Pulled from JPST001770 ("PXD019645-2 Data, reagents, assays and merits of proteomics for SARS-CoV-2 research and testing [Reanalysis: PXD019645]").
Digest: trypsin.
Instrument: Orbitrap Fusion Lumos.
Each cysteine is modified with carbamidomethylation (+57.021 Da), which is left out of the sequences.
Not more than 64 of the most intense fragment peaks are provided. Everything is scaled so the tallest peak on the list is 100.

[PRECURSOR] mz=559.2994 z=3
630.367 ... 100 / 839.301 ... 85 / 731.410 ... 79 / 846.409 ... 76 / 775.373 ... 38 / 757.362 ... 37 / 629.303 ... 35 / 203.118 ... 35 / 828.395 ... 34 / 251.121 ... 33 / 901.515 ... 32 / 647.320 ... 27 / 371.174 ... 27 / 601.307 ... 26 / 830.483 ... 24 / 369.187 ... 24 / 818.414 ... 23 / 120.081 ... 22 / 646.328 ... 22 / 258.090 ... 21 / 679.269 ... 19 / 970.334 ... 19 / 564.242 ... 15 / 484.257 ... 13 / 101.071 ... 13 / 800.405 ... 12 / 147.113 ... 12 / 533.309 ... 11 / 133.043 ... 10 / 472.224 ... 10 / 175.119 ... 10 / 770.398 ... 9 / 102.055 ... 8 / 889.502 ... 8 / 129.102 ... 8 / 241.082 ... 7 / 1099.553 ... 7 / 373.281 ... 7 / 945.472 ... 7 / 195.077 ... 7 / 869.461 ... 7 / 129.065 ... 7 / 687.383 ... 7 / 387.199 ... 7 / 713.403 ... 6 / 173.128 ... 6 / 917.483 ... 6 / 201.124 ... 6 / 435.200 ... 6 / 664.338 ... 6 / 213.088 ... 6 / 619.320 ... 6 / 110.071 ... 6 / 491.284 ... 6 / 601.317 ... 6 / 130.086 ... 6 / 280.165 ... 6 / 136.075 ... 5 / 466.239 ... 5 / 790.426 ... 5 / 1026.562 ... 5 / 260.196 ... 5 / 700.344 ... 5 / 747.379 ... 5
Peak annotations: 147.113 y1+ +K, 260.196 y2+ +L, 373.281 y3+ +I, 533.309 y4+ +C, 630.367 y5+ +P, 731.410 y6+ +T, 830.483 y7+ +V, 901.515 y8+ +A, 387.199 b3+ +ETR, 647.320 b5+ +PY, 775.373 b6+ +Q, 846.409 b7+ +A, 945.472 b8+ +V, 129.102 y1-H2O+, 130.086 y1-NH3+, 713.403 y6-H2O+, 213.088 b2-H2O+, 369.187 b3-H2O+, 466.239 b4-H2O+, 629.303 b5-H2O+, 757.362 b6-H2O+, 828.395 b7-H2O+, 700.344 b12-NH3++, 102.055 a1+, 619.320 a5+, 747.379 a6+, 818.414 a7+, 917.483 a8+, 173.128 internal VT-CO, 201.124 internal VT, 258.090 internal PC, 371.174 internal PCI, 472.224 internal TPCI, 484.257 internal PCIL, 101.071 immonium Q, 133.043 immonium C(cam), 136.075 immonium Y
Possible sequences:
* ETRPYQAVTPCILK [high, 99%]
Modifications: only the fixed ones
Formula: C74H122N20O22S
Calculated mass: 1674.8763 Da
Bond coverage: 10 of 13
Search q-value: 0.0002
Observed mass: 1674.876 Da
Residues the ladder does not order: E1-R3, P4-Y5